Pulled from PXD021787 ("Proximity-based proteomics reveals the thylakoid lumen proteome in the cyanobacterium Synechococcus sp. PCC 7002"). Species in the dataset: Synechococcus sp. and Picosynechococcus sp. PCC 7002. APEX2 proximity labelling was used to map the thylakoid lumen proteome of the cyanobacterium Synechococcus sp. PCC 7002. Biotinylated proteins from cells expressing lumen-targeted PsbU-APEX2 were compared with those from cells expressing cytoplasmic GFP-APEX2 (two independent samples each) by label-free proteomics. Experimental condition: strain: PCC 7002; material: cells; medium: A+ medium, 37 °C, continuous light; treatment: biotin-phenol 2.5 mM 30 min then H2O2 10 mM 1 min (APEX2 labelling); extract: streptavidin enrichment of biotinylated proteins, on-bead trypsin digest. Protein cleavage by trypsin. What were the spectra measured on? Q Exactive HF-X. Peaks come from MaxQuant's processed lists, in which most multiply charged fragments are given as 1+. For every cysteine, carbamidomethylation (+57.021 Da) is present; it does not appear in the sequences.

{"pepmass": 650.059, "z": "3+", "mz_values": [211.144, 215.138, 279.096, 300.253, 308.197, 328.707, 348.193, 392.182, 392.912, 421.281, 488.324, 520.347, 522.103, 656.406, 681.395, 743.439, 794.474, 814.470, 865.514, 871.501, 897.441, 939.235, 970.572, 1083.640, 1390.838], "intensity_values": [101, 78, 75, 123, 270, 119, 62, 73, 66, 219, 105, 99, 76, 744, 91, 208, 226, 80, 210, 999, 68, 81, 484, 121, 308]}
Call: AIYPLPPLIVGASPAILSR
Probability: 99%
PTMs: none
Molecular formula: C93H154N22O23
Calculated monoisotopic mass: 1947.1557 Da
Intensity explained: 81%
Cleavages seen: 9 of 18
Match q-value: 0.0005
Protein match: UPF0284 protein SYNPCC7002_A1742 (SYNPCC7002_A1742, B1XPL7)
Position in protein: 69-87
Fragment matches:
211.144 int(PL)
308.197 int(PLP)
328.707 y6(2+)
348.193 b3
421.281 int(LPPL)
488.324 y4
520.347 int(PPLIV)
656.406 y6
743.439 y7
814.470 y8
865.514 b8
871.501 y9
970.572 y10
1083.640 y11
1390.838 y14